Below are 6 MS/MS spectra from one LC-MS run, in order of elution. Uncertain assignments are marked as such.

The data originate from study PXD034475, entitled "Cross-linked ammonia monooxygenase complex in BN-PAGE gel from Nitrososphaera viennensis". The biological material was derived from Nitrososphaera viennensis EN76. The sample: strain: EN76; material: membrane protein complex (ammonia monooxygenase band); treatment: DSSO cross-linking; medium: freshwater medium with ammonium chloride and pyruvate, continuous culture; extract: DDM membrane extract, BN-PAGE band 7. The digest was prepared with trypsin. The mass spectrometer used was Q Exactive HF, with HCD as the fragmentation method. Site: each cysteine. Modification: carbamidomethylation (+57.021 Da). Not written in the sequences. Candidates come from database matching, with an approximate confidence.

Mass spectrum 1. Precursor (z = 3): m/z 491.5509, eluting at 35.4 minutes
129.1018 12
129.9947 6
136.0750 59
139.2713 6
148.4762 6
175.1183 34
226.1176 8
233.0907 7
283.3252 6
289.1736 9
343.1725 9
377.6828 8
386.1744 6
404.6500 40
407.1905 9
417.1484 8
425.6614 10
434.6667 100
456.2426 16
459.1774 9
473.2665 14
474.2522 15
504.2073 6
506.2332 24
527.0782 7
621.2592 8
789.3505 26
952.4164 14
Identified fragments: 175.1183 -> y1+ +R, 343.1725 -> y3+ +AD[Dehydrated], 506.2332 -> y4+ +Y, 621.2592 -> y5+ +D, 789.3505 -> y7+ +PA, 952.4164 -> y8+ +Y, 386.1744 -> y7-H2O++, 504.2073 -> b4-NH3+, 407.1905 -> DKY internal, 136.0750 -> imm Y
Rank 1: YNDKYPADYAD[Dehydrated]R (fairly high, 85%)

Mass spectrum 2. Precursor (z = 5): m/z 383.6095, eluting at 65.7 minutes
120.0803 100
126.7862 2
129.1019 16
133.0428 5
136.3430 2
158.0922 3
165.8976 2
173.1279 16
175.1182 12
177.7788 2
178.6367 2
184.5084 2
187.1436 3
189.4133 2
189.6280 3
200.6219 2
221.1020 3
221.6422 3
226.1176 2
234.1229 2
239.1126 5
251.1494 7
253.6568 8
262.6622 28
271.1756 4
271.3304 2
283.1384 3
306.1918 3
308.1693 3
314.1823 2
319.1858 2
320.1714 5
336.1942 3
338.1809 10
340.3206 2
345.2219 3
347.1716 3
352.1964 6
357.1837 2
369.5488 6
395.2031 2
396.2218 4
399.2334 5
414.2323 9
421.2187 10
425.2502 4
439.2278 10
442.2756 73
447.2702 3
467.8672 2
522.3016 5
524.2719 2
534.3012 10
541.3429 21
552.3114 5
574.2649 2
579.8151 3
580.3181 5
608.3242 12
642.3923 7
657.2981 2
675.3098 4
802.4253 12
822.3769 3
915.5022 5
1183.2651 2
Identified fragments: 175.1182 -> y1+ +R, 442.2756 -> y4+ +AT[Dehydrated]L, 221.6422 -> y4++, 541.3429 -> y5+ +V, 271.1756 -> y5++, 642.3923 -> y6+ +T, 802.4253 -> y7+ +C, 915.5022 -> y8+ +L, 522.3016 -> y9++ +K, 579.8151 -> y10++ +D, 608.3242 -> y11++ +G, 338.1809 -> b3+ +SLH, 439.2278 -> b4+ +T, 552.3114 -> b5+ +L, 158.0922 -> y1-NH3+, 425.2502 -> y4-NH3+, 262.6622 -> y5-NH3++, 320.1714 -> b3-H2O+, 421.2187 -> b4-H2O+, 534.3012 -> b5-H2O+, 173.1279 -> a2+, 221.1020 -> HT-H2O internal, 239.1126 -> HT internal, 251.1494 -> LH internal, 352.1964 -> LHT internal, 414.2323 -> GDKL internal, 120.0803 -> imm F, 133.0428 -> imm C(cam)
Rank 1: SLHTLFGDKLCTVAT[Dehydrated]LR (fairly high, 85%)

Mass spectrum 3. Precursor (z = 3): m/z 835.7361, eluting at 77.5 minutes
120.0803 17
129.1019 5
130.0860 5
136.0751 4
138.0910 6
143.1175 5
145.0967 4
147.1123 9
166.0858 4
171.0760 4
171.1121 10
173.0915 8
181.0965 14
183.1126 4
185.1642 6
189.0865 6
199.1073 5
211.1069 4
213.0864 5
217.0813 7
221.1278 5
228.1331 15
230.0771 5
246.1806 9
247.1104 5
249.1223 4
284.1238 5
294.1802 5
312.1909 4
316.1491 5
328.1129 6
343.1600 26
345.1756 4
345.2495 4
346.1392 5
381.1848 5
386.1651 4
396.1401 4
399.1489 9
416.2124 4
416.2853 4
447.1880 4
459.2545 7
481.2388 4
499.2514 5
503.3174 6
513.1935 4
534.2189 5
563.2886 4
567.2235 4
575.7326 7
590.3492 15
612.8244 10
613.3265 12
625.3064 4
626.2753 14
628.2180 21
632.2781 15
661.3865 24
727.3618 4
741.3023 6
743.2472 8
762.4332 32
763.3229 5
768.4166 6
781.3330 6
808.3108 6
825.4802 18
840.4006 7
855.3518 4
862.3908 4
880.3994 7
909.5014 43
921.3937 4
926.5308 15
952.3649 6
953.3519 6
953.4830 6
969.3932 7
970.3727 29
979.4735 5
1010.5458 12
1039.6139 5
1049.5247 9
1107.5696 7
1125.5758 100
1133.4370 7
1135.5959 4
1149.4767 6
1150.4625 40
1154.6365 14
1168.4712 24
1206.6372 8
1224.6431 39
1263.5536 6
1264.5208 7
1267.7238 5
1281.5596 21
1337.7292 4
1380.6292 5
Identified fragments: 147.1123 -> y1+ +K, 246.1806 -> y2+ +V, 345.2495 -> y3+ +V, 416.2853 -> y4+ +A, 503.3174 -> y5+ +S, 590.3492 -> y6+ +S, 661.3865 -> y7+ +A, 762.4332 -> y8+ +T, 909.5014 -> y9+ +F, 1010.5458 -> y10+ +T, 1125.5758 -> y11+ +N[Deamidated], 563.2886 -> y11++, 1224.6431 -> y12+ +V, 612.8244 -> y12++, 1337.7292 -> y13+ +L, 768.4166 -> y15++ +PT, 228.1331 -> b2+ +IN, 343.1600 -> b3+ +D, 626.2753 -> b6+ +PDA, 741.3023 -> b7+ +N[Deamidated], 855.3518 -> b8+ +N, 970.3727 -> b9+ +D, 1168.4712 -> b11+ +PT, 1281.5596 -> b12+ +L, 1380.6292 -> b13+ +V, 129.1019 -> y1-H2O+, 130.0860 -> y1-NH3+, 1107.5696 -> y11-H2O+, 1206.6372 -> y12-H2O+, 211.1069 -> b2-NH3+, 952.3649 -> b9-H2O+, 953.3519 -> b9-NH3+, 1150.4625 -> b11-H2O+, 1263.5536 -> b12-H2O+, 1264.5208 -> b12-NH3+, 143.1175 -> AV-CO internal, 145.0967 -> TA-CO internal, 171.1121 -> AV internal, 173.0915 -> TA internal, 181.0965 -> PT-H2O internal, 189.0865 -> N[Deamidated]T-CO internal, 199.1073 -> PT internal, 213.0864 -> DP internal, 217.0813 -> N[Deamidated]T internal, 221.1278 -> TF-CO internal, 230.0771 -> ND internal, 249.1223 -> TF internal, 284.1238 -> PDA internal, 294.1802 -> PTL-H2O internal, 312.1909 -> PTL internal, 316.1491 -> VN[Deamidated]T internal, 328.1129 -> DPD internal, 345.1756 -> SSAV internal, 399.1489 -> DPDA internal, 513.1935 -> PDAN[Deamidated]N internal, 628.2180 -> PDAN[Deamidated]ND internal, 120.0803 -> imm F, 613.3265 -> y12++ isotope
Rank 1: INDPDAN[Deamidated]NDPTLVN[Deamidated]TFTASSAVVK (fairly high, 90%) or INDPDANN[Deamidated]DPTLVN[Deamidated]TFTASSAVVK (very low, 5%)
The doubt is over which residue is modified.

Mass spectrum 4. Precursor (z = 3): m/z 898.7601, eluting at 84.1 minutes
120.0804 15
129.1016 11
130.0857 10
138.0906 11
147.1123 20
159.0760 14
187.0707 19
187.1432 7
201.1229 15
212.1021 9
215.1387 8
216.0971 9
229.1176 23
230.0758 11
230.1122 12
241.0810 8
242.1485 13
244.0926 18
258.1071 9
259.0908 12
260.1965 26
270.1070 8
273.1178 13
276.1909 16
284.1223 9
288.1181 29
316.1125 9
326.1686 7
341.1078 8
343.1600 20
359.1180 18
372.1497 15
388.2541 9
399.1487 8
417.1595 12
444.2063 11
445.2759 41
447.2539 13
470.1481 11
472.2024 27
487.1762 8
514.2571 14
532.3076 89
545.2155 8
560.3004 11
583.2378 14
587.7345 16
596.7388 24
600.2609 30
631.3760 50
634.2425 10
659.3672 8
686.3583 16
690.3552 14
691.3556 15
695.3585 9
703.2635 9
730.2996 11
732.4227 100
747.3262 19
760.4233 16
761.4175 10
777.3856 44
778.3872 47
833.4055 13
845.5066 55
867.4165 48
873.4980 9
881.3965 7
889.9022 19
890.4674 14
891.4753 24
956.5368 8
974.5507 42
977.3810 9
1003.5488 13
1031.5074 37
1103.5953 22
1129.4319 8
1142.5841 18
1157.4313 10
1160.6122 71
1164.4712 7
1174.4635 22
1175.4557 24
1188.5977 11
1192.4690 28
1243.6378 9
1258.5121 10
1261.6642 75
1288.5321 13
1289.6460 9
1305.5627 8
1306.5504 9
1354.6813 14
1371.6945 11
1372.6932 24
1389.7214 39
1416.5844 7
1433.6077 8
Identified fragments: 147.1123 -> y1+ +K, 260.1965 -> y2+ +L, 388.2541 -> y3+ +Q, 445.2759 -> y4+ +G, 532.3076 -> y5+ +S, 631.3760 -> y6+ +V, 732.4227 -> y7+ +T, 845.5066 -> y8+ +L, 974.5507 -> y9+ +E, 1103.5953 -> y10+ +E, 1160.6122 -> y11+ +G, 1261.6642 -> y12+ +T, 1389.7214 -> y13+ +Q, 695.3585 -> y13++, 229.1176 -> b2+ +ID, 343.1600 -> b3+ +N, 472.2024 -> b4+ +E, 600.2609 -> b5+ +Q, 747.3262 -> b6+ +F, 977.3810 -> b8+ +S[Formyl]D, 1192.4690 -> b10+ +NT, 1305.5627 -> b11+ +L, 1433.6077 -> b12+ +Q, 129.1016 -> y1-H2O+, 130.0857 -> y1-NH3+, 956.5368 -> y9-H2O+, 1243.6378 -> y12-H2O+, 1372.6932 -> y13-NH3+, 686.3583 -> y13-H2O++, 583.2378 -> b5-NH3+, 730.2996 -> b6-NH3+, 1174.4635 -> b10-H2O+, 1175.4557 -> b10-NH3+, 1288.5321 -> b11-NH3+, 1416.5844 -> b12-NH3+, 201.1229 -> a2+, 444.2063 -> a4+, 1164.4712 -> a10+, 159.0760 -> TG internal, 187.0707 -> GE internal, 187.1432 -> TL-CO internal, 212.1021 -> QT-H2O internal, 215.1387 -> TL internal, 216.0971 -> NT internal, 230.0758 -> DN internal, 230.1122 -> QT internal, 241.0810 -> EE-H2O internal, 242.1485 -> LQ internal, 244.0926 -> NE internal, 258.1071 -> EQ internal, 259.0908 -> EE internal, 270.1070 -> TGE-H2O internal, 273.1178 -> SGQ internal, 288.1181 -> TGE internal, 316.1125 -> GEE internal, 341.1078 -> DNE-H2O internal, 359.1180 -> DNE internal, 372.1497 -> NEQ internal, 417.1595 -> TGEE internal, 487.1762 -> DNEQ internal, 120.0804 -> imm F
Rank 1: IDNEQFS[Formyl]DNTLQTGEELTVSGQLK (fairly high, 85%)

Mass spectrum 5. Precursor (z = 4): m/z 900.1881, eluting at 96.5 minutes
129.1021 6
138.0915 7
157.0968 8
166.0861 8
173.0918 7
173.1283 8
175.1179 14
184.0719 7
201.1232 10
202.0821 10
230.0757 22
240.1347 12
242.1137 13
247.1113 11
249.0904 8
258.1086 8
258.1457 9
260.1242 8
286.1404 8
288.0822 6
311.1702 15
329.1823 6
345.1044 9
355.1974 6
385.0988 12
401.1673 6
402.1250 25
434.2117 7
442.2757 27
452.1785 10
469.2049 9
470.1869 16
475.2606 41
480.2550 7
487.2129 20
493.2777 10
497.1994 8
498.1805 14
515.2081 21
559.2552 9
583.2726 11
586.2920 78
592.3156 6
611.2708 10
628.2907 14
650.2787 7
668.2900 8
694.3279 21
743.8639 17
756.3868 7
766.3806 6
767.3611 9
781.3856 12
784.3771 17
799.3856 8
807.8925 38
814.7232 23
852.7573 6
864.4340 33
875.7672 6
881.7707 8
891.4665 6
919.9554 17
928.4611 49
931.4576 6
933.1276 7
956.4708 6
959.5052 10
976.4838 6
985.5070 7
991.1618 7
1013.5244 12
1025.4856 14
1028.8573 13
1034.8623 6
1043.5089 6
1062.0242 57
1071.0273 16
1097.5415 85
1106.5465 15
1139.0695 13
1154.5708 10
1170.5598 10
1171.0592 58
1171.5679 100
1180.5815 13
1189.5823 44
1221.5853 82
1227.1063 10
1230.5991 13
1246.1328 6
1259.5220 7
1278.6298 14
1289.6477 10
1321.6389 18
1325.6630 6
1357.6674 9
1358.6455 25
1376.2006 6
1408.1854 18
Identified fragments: 175.1179 -> y1+ +R, 475.2606 -> y4+ +TAQ, 959.5052 -> y8+, 480.2550 -> y8++, 1171.5679 -> y10+ +PD, 586.2920 -> y10++, 694.3279 -> y12++ +TD, 743.8639 -> y13++ +V, 807.8925 -> y14++ +Q, 864.4340 -> y15++ +L, 928.4611 -> y16++ +Q, 1013.5244 -> y18++ +GI, 1062.0242 -> y19++ +N[Ammonia-loss], 1097.5415 -> y20++ +A, 1171.0592 -> y21++ +M[Oxidation], 1221.5853 -> y22++ +T, 814.7232 -> y22+++, 1321.6389 -> y24++ +SI, 230.0757 -> b2+ +ND, 345.1044 -> b3+ +D, 402.1250 -> b4+ +G, 515.2081 -> b5+ +L, 628.2907 -> b6+ +L, 784.3771 -> b8+ +GV, 956.4708 -> b10+ +TA, 1043.5089 -> b11+ +S, 799.3856 -> y14-NH3++, 919.9554 -> y16-NH3++, 976.4838 -> y17-NH3++, 1189.5823 -> y22-CH4SO++, 1289.6477 -> y24-CH4SO++, 385.0988 -> b4-NH3+, 497.1994 -> b5-H2O+, 498.1805 -> b5-NH3+, 611.2708 -> b6-NH3+, 668.2900 -> b7-NH3+, 767.3611 -> b8-NH3+, 1025.4856 -> b11-H2O+, 202.0821 -> a2+, 487.2129 -> a5+, 756.3868 -> a8+, 129.1021 -> GV-CO internal, 157.0968 -> GV internal, 173.0918 -> TA internal, 173.1283 -> VT-CO internal, 201.1232 -> VT internal, 240.1347 -> GVT-H2O internal, 242.1137 -> TAS-H2O internal, 249.0904 -> TM[Oxidation] internal, 258.1457 -> GVT internal, 260.1242 -> TAS internal, 286.1404 -> DGL internal, 288.0822 -> DDG internal, 311.1702 -> QVT-H2O internal, 329.1823 -> QVT internal, 401.1673 -> DDGL internal
Rank 1: NDDGLLGVTASITM[Oxidation]AN[Ammonia-loss]GIQLQVTDPDRNVDTAQR (medium, 70%)

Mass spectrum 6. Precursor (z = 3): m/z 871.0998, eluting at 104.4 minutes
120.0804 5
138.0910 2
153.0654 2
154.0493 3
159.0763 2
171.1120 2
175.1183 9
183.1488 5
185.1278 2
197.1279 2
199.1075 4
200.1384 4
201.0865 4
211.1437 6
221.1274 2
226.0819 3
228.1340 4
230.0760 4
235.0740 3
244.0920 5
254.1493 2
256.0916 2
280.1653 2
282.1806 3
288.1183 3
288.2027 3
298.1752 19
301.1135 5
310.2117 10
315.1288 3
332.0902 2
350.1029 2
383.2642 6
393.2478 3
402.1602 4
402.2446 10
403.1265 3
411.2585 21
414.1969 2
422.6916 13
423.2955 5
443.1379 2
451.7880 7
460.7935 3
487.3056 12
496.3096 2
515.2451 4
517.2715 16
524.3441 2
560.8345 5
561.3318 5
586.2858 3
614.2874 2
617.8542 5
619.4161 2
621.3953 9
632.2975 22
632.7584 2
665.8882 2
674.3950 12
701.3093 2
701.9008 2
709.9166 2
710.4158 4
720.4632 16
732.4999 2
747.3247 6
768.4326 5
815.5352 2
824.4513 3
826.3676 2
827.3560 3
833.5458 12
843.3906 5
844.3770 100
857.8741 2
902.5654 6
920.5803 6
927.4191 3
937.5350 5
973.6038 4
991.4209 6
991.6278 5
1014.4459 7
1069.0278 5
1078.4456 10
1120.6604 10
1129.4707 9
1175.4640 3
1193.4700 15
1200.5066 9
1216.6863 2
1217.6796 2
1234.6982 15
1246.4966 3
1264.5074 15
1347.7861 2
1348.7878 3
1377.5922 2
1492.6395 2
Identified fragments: 175.1183 -> y1+ +R, 288.2027 -> y2+ +I, 402.2446 -> y3+ +N, 517.2715 -> y4+ +D, 632.2975 -> y5+ +N[Deamidated], 747.3247 -> y6+ +D, 844.3770 -> y7+ +P, 422.6916 -> y7++, 991.4209 -> y8+ +M[Oxidation], 1078.4456 -> y9+ +S, 1193.4700 -> y10+ +D, 1264.5074 -> y11+ +A, 632.7584 -> y11++, 1377.5922 -> y12+ +L, 199.1075 -> b2+ +TP, 298.1752 -> b3+ +V, 411.2585 -> b4+ +L, 621.3953 -> b6+ +PI, 720.4632 -> b7+ +V, 833.5458 -> b8+ +L, 920.5803 -> b9+ +S, 1120.6604 -> b11+ +AE, 1234.6982 -> b12+ +N, 1347.7861 -> b13+ +L, 614.2874 -> y5-H2O+, 826.3676 -> y7-H2O+, 827.3560 -> y7-NH3+, 927.4191 -> y8-CH4SO+, 1014.4459 -> y9-CH4SO+, 1129.4707 -> y10-CH4SO+, 1175.4640 -> y10-H2O+, 1200.5066 -> y11-CH4SO+, 1246.4966 -> y11-H2O+, 280.1653 -> b3-H2O+, 393.2478 -> b4-H2O+, 815.5352 -> b8-H2O+, 902.5654 -> b9-H2O+, 973.6038 -> b10-H2O+, 1216.6863 -> b12-H2O+, 1217.6796 -> b12-NH3+, 171.1120 -> a2+, 383.2642 -> a4+, 159.0763 -> SA internal, 183.1488 -> LP-CO internal, 185.1278 -> LA internal, 197.1279 -> PV internal, 200.1384 -> NL-CO internal, 201.0865 -> AE internal, 211.1437 -> LP internal, 226.0819 -> EN-H2O internal, 228.1340 -> NL internal, 230.0760 -> DN internal, 235.0740 -> SM[Oxidation] internal, 244.0920 -> EN internal, 288.1183 -> SAE internal, 310.2117 -> PVL internal, 315.1288 -> AEN internal, 332.0902 -> DSM[Oxidation]-H2O internal, 350.1029 -> DSM[Oxidation] internal, 402.1602 -> SAEN internal, 414.1969 -> NLAD internal, 423.2955 -> VLPI internal, 443.1379 -> PDN[Deamidated]D internal, 619.4161 -> PVLPIV internal, 1348.7878 -> b13+ isotope
Rank 1: TPVLPIVLSAENLADSM[Oxidation]PDN[Deamidated]DNIR (high, 98%)